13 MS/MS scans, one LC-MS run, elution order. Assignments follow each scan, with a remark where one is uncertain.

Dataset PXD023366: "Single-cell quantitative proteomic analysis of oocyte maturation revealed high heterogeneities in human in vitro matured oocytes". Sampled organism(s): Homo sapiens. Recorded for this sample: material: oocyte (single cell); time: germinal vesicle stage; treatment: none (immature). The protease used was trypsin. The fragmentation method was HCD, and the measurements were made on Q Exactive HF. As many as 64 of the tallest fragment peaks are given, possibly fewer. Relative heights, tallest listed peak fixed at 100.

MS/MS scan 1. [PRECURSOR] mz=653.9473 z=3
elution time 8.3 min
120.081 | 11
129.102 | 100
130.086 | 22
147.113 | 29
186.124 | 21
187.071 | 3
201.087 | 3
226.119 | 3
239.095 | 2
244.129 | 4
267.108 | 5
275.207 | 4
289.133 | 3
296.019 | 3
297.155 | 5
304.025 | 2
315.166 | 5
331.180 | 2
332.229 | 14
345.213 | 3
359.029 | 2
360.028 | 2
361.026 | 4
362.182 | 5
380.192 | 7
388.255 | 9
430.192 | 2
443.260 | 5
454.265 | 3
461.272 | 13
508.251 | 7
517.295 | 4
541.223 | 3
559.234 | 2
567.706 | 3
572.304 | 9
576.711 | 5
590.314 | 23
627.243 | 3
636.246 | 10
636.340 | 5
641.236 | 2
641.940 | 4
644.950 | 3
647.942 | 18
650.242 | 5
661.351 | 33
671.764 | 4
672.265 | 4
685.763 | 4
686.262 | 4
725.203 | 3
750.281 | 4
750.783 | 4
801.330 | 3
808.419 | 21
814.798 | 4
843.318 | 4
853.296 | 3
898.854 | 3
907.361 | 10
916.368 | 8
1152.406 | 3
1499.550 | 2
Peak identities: y1 (147.113); y6 (661.351); y6(2+) (331.180); y7 (808.419); b7 (853.296); b10 (1152.406); b10(2+) (576.711); b11(2+) (650.242); b16(2+) (907.361); y1-H2O (129.102); y1-NH3 (130.086); b10-H2O(2+) (567.706); b11-H2O(2+) (641.236); b16-NH3(2+) (898.854); precursor-H2O(3+) (647.942); imm. F (120.081)
Putative IDs:
* DSEAQRLPDSFKDSPSK with an iron(III) ion in place of three protons (+52.911 Da); the site is not settled (confidence 35%)

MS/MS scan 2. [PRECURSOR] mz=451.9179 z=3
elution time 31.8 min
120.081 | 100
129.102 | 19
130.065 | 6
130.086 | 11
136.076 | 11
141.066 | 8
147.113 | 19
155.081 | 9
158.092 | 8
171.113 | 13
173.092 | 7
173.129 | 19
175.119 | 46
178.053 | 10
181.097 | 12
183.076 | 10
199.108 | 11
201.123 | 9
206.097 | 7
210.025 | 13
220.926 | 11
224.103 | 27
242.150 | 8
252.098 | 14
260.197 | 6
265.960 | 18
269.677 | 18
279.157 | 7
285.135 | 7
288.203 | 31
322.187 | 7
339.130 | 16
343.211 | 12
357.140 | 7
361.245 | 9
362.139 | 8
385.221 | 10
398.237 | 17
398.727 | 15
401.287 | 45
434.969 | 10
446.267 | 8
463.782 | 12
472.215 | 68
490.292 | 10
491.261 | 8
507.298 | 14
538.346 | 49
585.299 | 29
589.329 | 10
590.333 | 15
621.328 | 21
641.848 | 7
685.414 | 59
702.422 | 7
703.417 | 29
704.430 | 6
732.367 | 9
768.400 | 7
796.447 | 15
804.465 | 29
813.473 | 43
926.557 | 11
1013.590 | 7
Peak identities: y1 (175.119); y2 (288.203); y3 (401.287); y4 (538.346); y4(2+) (269.677); y5 (685.414); y5(2+) (343.211); y6 (813.473); y7 (926.557); y7(2+) (463.782); y8 (1013.590); y8(2+) (507.298); y11(2+) (641.848); b2 (183.076); y1-NH3 (158.092); y6-NH3 (796.447); y6-NH3(2+) (398.727); b3-H2O (252.098); a2 (155.081); internal SL-CO (173.129); internal SL (201.123); internal LQ (242.150); internal FH (285.135); internal E[Dehydrated]SAS (357.140); imm. F (120.081)
Putative IDs:
* AE[Dehydrated]SASLQFHILR (confidence 80%)
* AES[Dehydrated]ASLQFHILR (confidence 5%)
Same sequence; the site is what is uncertain.

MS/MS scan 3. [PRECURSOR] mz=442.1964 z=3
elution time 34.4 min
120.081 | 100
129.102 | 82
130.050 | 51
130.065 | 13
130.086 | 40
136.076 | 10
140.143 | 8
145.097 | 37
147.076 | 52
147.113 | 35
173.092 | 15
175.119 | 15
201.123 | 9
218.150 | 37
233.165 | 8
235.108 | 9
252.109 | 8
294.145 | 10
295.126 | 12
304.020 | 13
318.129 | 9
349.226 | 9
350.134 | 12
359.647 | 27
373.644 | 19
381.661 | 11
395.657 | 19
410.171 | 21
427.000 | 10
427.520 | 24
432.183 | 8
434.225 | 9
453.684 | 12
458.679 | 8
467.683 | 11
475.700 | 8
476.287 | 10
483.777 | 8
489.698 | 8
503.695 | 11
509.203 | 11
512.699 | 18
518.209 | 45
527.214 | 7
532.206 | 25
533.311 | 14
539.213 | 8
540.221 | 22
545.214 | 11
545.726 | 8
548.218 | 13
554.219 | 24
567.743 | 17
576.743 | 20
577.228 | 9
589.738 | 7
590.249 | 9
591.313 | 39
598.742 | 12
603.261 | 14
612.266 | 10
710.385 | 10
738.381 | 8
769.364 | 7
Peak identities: y1 (147.113); y2 (218.150); y4 (434.225); y8(2+) (453.684); y9(2+) (527.214); y10(2+) (576.743); y11(2+) (612.266); b2 (173.092); y1-H2O (129.102); y1-NH3 (130.086); y2-NH3 (201.123); y9-H2O(2+) (518.209); y10-H2O(2+) (567.743); y11-H2O(2+) (603.261); a2 (145.097); internal TSE (318.129); imm. F (120.081)
Putative IDs:
* TAVFGFETSEAK + a calcium ion in place of two protons (+37.947 Da) (site open) (confidence 90%)

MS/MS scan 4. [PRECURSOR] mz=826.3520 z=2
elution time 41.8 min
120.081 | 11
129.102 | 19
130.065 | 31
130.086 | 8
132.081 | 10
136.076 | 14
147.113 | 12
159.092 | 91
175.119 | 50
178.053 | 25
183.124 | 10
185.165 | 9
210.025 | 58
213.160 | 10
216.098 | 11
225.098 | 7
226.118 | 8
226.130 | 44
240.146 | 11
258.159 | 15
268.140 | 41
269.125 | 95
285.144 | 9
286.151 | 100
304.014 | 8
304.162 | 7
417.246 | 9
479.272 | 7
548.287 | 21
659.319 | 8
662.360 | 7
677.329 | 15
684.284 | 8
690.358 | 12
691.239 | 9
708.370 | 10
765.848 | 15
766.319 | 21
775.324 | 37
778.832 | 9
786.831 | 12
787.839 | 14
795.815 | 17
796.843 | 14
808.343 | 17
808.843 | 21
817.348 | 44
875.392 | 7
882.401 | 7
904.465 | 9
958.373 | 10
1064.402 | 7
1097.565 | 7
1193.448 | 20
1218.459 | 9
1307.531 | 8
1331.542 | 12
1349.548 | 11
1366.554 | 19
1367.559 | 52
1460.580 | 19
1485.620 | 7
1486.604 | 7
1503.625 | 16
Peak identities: y1 (175.119); y2 (304.162); y3 (417.246); y4 (548.287); y5 (677.329); y11 (1366.554); b2 (286.151); y5-H2O (659.319); y6-NH3 (775.324); b2-H2O (268.140); b2-NH3 (269.125); a2 (258.159); precursor-H2O(2+) (817.348)
Putative IDs:
* ERPPLDVDEMLER with an iron(III) ion in place of three protons (+52.911 Da) (unlocalised) (confidence 90%)

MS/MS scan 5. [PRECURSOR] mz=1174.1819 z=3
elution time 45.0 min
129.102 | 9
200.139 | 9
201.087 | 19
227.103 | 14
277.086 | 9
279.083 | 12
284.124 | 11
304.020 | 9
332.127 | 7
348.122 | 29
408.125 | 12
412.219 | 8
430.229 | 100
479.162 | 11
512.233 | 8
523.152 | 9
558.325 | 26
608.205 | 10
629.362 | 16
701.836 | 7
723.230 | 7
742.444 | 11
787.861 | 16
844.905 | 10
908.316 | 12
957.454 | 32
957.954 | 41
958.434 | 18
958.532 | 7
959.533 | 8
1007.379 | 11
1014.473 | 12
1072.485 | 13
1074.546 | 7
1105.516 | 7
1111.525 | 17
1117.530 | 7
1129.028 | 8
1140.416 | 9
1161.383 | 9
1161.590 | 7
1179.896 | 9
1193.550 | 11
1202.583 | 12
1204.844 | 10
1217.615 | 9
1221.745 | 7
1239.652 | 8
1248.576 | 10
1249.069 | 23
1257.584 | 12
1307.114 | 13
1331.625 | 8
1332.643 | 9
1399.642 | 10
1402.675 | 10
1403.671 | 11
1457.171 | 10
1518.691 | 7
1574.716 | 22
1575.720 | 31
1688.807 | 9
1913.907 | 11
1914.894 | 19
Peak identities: y4 (430.229); y5 (558.325); y6 (629.362); y7 (742.444); y9 (958.532); y11 (1202.583); y12 (1331.625); y13 (1402.675); y13(2+) (701.836); y15 (1574.716); y15(2+) (787.861); y18 (1913.907); y18(2+) (957.454); y20(2+) (1072.485); y21(2+) (1129.028); y22(2+) (1193.550); y23(2+) (1257.584); y24(2+) (1307.114); y26(2+) (1399.642); y27(2+) (1457.171); b2 (201.087); b3 (348.122); b4 (479.162); b5 (608.205); b6 (723.230); b8 (908.316); b9 (1007.379); y1-H2O (129.102); y4-H2O (412.219); y23-H2O(2+) (1248.576); y23-NH3(2+) (1249.069); b3-CH4SO (284.124); internal AK (200.139); internal PE (227.103); internal EM[Oxidation] (277.086); internal M[Oxidation]M (279.083); internal EM[Oxidation]M (408.125); internal PELGD (512.233); internal M[Oxidation]MED (523.152); y18(2+)+i (957.954); y9+i (959.533); y13+i (1403.671); y15+i (1575.720); y18+i (1914.894)
Putative IDs:
* AEM[Oxidation]MEDGQVQEIDN[Deamidated]PELGDAEEDSELAKPGEK (confidence 50%)
* AEMM[Oxidation]EDGQVQEIDN[Deamidated]PELGDAEEDSELAKPGEK (confidence 35%)
Same sequence; the site is what is uncertain.

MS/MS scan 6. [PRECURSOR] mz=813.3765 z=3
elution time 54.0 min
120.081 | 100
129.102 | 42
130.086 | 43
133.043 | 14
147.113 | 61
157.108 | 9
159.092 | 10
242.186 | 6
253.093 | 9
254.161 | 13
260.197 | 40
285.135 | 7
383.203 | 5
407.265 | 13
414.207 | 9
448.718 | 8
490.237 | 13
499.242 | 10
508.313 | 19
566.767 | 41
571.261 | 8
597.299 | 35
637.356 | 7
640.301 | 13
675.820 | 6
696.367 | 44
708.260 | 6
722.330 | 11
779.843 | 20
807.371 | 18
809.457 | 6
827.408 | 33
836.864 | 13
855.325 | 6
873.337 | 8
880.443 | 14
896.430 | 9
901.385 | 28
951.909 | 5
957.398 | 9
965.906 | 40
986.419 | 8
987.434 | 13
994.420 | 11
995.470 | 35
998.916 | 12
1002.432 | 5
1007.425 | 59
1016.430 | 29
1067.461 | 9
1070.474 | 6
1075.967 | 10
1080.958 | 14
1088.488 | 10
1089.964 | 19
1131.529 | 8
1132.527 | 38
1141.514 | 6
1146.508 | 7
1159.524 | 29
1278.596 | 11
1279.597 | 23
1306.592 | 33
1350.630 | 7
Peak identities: y1 (147.113); y2 (260.197); y3 (407.265); y4 (508.313); y5 (637.356); y7 (880.443); y8 (995.470); y9 (1132.527); y9(2+) (566.767); y10 (1279.597); y10(2+) (640.301); y11 (1350.630); y11(2+) (675.820); y19(2+) (1141.514); b2 (254.161); b3 (383.203); b5 (597.299); b6 (696.367); b7 (827.408); b7(2+) (414.207); b8 (987.434); b9 (1088.488); b10 (1159.524); b11 (1306.592); b12(2+) (722.330); b13(2+) (779.843); b14(2+) (836.864); b15(2+) (901.385); b16(2+) (965.906); b17(2+) (1016.430); b18(2+) (1089.964); b19(2+) (1146.508); y1-H2O (129.102); y1-NH3 (130.086); y2-H2O (242.186); b9-H2O (1070.474); b10-H2O(2+) (571.261); b16-NH3(2+) (957.398); b17-H2O(2+) (1007.425); b18-H2O(2+) (1080.958); a10 (1131.529); a11 (1278.596); precursor-H2O(3+) (807.371); internal HD (253.093); internal FH (285.135); imm. F (120.081); imm. C(cam) (133.043)
Putative IDs:
* RPEVDVMC[Carbamidomethyl]TAFHDNEETFLK (confidence 99%)
Intensity explained: 88%
Specificity: one end was not made by the enzyme

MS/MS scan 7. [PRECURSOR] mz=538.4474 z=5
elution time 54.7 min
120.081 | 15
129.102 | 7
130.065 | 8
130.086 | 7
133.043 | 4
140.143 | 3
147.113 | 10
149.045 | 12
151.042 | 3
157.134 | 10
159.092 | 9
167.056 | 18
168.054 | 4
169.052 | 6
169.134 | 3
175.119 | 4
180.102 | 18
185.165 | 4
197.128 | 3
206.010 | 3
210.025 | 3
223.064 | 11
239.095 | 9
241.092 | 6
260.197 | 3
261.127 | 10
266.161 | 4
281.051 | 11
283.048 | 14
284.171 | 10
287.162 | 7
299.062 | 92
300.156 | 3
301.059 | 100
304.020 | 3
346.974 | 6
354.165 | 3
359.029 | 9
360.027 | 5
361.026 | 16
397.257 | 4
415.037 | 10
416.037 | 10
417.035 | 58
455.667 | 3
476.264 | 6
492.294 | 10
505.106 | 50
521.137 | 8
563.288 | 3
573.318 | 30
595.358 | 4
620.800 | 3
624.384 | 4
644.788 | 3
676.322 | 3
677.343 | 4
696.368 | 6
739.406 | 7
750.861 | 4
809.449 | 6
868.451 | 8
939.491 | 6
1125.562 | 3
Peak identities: y1 (147.113); y2 (260.197); b5 (595.358); b7 (809.449); y1-H2O (129.102); y1-NH3 (130.086); b12-H2O(2+) (677.343); b13-H2O(2+) (750.861); a2 (185.165); imm. F (120.081); imm. C(cam) (133.043)
Putative IDs:
* LVRPEVDVMC[Carbamidomethyl]TAFHDNEETFLK + a calcium ion in place of two protons (+37.947 Da) (site open) (confidence 40%)

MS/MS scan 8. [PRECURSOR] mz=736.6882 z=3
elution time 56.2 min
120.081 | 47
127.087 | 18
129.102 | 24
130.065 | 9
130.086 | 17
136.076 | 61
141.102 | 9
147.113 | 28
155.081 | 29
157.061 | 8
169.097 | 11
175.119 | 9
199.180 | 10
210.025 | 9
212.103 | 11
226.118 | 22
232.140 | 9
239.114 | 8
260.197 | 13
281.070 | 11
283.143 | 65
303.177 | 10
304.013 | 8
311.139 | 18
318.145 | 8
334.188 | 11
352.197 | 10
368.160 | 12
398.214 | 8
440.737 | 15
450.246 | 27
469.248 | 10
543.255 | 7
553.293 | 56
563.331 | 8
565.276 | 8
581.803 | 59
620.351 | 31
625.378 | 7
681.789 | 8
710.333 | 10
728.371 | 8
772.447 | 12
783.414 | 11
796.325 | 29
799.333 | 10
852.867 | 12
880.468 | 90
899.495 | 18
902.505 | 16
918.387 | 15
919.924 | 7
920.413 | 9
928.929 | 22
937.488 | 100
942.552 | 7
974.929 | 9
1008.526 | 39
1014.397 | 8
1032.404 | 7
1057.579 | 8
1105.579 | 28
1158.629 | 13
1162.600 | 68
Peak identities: y1 (147.113); y2 (260.197); b12(2+) (796.325); b13(2+) (852.867); b15(2+) (974.929); y1-H2O (129.102); y1-NH3 (130.086); imm. F (120.081); imm. Y (136.076)
Putative IDs:
* EPYQEMKFFIPQLIMIK, carrying an iron(III) ion in place of three protons (+52.911 Da) at an undetermined site (confidence 40%)

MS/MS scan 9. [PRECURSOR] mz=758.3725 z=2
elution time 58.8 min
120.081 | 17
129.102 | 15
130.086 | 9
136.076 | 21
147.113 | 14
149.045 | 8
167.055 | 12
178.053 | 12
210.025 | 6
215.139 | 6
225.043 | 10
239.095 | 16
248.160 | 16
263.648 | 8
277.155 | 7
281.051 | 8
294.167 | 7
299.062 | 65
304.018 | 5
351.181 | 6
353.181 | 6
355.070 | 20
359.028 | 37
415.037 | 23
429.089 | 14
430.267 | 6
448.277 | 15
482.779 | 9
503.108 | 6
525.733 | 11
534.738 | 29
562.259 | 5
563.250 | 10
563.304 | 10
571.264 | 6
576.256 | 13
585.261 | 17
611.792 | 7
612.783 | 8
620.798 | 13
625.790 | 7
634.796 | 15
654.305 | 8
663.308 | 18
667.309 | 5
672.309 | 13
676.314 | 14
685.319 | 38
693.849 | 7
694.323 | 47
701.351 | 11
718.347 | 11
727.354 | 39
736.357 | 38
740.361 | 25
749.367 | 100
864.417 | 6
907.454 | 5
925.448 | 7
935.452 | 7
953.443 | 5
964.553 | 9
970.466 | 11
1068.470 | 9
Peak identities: -
Putative IDs: none found

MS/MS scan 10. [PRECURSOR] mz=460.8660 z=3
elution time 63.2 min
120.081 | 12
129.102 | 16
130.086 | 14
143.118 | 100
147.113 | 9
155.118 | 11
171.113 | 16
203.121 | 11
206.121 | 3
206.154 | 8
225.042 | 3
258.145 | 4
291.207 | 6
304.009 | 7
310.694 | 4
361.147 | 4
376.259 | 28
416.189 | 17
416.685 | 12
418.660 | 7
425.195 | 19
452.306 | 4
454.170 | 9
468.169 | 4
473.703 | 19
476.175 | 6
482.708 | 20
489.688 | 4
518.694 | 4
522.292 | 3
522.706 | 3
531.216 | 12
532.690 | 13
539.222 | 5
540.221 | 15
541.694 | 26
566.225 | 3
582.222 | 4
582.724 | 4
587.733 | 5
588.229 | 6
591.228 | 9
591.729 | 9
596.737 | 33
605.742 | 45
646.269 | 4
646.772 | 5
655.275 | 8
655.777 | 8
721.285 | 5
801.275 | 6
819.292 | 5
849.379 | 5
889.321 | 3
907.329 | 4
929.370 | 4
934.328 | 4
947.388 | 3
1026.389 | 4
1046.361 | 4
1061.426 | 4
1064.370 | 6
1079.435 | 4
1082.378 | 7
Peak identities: y1 (147.113); b7 (721.285); y1-H2O (129.102); y1-NH3 (130.086); b6-H2O (646.269); b8-NH3 (819.292); b9-NH3 (934.328); imm. F (120.081)
Putative IDs:
* TQSPCFGDDDPAK (confidence 35%)

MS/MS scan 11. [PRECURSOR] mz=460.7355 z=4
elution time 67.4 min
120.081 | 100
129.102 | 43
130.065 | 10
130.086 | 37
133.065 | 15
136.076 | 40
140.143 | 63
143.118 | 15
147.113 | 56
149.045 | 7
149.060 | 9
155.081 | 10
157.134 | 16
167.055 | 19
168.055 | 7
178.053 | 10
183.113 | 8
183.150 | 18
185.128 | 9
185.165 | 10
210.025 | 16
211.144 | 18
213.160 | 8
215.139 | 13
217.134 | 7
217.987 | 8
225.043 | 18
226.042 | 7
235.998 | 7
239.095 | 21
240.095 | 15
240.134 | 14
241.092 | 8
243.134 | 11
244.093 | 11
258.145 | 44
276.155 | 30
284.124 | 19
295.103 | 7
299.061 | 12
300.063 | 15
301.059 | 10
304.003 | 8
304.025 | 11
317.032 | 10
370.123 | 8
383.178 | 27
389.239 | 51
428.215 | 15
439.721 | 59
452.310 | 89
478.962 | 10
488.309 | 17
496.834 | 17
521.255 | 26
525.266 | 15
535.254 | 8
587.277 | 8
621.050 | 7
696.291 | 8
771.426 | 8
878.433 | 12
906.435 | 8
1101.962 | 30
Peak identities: -
Putative IDs: no peptide assigned

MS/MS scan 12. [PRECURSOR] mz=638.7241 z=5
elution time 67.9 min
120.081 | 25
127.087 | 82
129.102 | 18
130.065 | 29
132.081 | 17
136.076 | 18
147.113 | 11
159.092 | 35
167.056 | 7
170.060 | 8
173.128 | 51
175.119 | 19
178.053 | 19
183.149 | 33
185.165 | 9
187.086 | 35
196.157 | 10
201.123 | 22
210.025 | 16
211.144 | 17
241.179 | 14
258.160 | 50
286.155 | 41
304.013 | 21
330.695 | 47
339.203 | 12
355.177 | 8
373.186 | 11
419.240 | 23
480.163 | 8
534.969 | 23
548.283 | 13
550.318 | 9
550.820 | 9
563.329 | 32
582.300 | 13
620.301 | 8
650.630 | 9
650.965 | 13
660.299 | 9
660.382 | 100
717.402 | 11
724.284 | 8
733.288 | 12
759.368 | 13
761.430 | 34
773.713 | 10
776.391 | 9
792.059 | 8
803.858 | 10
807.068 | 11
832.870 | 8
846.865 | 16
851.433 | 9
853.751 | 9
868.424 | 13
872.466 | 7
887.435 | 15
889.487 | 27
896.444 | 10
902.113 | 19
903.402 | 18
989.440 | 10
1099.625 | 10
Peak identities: y1 (175.119); y5 (563.329); y6 (660.382); y6(2+) (330.695); y7 (761.430); y8 (889.487); y10 (1099.625); y10(2+) (550.318); y20(3+) (773.713); y23(3+) (868.424); y24(3+) (902.113); b2 (286.155); b3 (373.186); b17(2+) (989.440); y8-NH3 (872.466); b3-H2O (355.177); a2 (258.160); internal SL-CO (173.128); internal LP-CO (183.149); internal SL (201.123); internal LP (211.144); internal PIQ (339.203); imm. F (120.081); imm. W (159.092); y10(2+)+i (550.820)
Putative IDs:
* VWSLTGQVAEDRFPESHLPIQTPGAFLR with a potassium ion in place of a proton (+37.956 Da); the site is not settled (confidence 40%)

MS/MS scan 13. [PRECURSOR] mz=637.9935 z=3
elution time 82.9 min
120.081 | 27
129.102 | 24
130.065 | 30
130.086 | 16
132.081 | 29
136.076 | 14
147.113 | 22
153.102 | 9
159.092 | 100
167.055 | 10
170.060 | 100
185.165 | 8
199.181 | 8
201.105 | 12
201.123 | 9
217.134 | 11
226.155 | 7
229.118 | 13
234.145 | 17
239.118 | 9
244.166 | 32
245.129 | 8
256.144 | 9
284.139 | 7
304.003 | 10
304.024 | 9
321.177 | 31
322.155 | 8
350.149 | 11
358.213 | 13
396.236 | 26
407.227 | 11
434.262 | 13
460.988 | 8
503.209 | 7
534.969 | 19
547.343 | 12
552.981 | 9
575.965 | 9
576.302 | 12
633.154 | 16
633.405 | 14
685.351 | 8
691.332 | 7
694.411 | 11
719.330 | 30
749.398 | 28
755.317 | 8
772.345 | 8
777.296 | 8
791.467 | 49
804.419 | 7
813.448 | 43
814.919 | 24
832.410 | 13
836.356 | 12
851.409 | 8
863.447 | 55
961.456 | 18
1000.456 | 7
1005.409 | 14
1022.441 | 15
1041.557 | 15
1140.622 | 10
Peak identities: y1 (147.113); y2 (234.145); y3 (321.177); y4 (434.262); y5 (547.343); y6 (694.411); y7 (791.467); y7(2+) (396.236); y9 (1041.557); y10 (1140.622); y15(2+) (749.398); y16(2+) (814.919); y17(2+) (863.447); y17(3+) (575.965); b2 (284.139); b8 (772.345); b10 (1022.441); y1-H2O (129.102); y1-NH3 (130.086); a2 (256.144); internal LS (201.123); internal PF-CO (217.134); internal PF (245.129); internal PFL (358.213); imm. F (120.081); imm. W (159.092); y17(3+)+i (576.302)
Putative IDs:
* WPMGGSGVVEVPFLLSSK, carrying a sodium ion in place of a proton (+21.982 Da) at an undetermined site (confidence 90%)